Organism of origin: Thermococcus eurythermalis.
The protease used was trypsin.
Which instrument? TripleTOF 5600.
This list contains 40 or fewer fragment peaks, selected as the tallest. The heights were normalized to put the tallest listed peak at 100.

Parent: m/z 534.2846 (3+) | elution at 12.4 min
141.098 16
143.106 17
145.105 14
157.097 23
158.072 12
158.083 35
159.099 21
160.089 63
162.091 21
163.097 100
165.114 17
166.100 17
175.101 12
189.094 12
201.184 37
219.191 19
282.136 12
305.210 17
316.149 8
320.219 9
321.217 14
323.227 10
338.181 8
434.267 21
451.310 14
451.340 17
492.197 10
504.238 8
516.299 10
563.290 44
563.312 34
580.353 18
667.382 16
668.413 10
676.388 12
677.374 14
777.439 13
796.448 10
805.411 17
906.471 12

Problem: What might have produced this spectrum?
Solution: (itraq8)-EEIEESEK(itraq8)
Chance of being right: 0.99
Close rivals: none close

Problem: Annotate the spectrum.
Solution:
563.290,b2
580.353,y2
305.210,cleaved tag
805.411,b4
667.382,y3
451.310,y1

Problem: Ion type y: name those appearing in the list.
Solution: y1, y2 and y3.